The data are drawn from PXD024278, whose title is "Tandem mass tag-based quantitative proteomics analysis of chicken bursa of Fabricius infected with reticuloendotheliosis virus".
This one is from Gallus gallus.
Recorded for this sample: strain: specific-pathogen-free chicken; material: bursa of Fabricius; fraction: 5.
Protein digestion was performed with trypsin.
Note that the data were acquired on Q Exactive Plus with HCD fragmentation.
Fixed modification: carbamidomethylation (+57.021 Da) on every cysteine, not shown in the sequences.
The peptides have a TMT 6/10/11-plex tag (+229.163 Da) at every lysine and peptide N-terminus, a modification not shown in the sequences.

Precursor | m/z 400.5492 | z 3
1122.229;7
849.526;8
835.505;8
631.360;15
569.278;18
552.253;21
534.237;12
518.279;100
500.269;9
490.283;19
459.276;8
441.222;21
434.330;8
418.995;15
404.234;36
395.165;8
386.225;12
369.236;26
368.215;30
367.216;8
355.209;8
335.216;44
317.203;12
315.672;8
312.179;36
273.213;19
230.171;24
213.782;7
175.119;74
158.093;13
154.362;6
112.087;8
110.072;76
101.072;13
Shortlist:
- SSNLQEHR, probability 99%
Molecular formula: C46[13C]4H83N16[15N]O17 | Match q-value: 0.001 | Protein's organism: Gallus gallus | Observed mass: 1198.626 Da | Residues whose order the peaks leave open: none
Ion assignments:
101.072 → Q immonium
110.072 → H immonium
112.087 → R-NH3 immonium
158.093 → y1-NH3
175.119 → y1
230.171 → cleaved tag
312.179 → y2
317.203 → b1
386.225 → b2-H2O
395.165 → int. QEH
404.234 → b2
441.222 → y3
490.283 → a3
500.269 → b3-H2O
518.279 → b3
552.253 → y4-NH3
569.278 → y4
631.360 → b4